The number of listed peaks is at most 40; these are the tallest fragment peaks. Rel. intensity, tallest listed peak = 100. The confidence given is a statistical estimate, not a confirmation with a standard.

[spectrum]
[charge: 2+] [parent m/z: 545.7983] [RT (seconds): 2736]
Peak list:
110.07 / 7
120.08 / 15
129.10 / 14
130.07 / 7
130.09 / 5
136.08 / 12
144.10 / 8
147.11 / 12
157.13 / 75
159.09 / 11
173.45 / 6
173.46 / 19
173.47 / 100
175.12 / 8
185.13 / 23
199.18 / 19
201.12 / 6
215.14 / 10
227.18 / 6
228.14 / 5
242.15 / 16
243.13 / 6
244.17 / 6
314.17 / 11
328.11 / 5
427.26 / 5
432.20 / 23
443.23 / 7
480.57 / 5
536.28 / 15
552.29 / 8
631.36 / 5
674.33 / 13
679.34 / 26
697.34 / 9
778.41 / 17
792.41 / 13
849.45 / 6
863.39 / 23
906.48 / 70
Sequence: AIGAVSTSAWK (0.99)
Mods: none
Chemical formula: C49H79N13O15
Calculated mass: 1089.5819 Da
Explained intensity: 42%
Cleavages seen: 5 of 10
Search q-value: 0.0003
Peak annotations:
147.11 y1
679.34 y6
778.41 y7
849.45 y8
906.48 y9
185.13 b2
242.15 b3
129.10 y1-H2O
130.09 y1-NH3
157.13 a2
228.14 internal-GAV
159.09 Imm-W

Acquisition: The origin of the sample is Sus scrofa. Sample details: material: vocal fold; treatment: decellularized. Proteolysis: trypsin. Instrument: Orbitrap Fusion.